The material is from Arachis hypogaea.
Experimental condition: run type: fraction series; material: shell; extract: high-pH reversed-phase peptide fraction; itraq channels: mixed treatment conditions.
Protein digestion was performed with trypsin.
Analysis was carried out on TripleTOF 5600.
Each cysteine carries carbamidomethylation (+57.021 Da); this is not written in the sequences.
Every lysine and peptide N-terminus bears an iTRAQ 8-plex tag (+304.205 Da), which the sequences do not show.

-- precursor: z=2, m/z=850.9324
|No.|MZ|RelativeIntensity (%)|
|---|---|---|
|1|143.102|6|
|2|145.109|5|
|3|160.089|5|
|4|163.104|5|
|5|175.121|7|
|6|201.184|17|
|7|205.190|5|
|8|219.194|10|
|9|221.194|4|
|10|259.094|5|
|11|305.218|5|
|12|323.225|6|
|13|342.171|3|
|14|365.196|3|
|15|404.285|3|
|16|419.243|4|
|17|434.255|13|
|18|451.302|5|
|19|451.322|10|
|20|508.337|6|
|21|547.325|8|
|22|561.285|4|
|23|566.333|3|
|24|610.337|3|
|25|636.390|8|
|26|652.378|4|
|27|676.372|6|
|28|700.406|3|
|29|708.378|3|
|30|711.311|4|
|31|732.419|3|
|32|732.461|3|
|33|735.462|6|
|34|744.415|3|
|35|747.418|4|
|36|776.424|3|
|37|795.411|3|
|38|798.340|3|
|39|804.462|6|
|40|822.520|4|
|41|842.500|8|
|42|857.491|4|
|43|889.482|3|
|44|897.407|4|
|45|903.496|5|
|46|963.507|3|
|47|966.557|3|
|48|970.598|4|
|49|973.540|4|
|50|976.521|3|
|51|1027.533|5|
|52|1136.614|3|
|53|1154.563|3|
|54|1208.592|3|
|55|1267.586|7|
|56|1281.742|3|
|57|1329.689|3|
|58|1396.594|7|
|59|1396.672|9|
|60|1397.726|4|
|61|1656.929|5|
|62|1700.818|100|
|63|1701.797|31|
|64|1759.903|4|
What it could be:
* ELEQVSFEMER (90%)
PTMs: only the fixed ones
Molecular formula: C66[13C]7H117N18[15N]O25S
Calculated mass: 1699.8394 Da
Mass error: +6.4 ppm
Explained intensity: 13%
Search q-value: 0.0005
Fragment matches: 175.121: y1, 711.311: y5, 798.340: y6, 897.407: y7, 1267.586: y10, 434.255: b1, 547.325: b2, 676.372: b3, 903.496: b5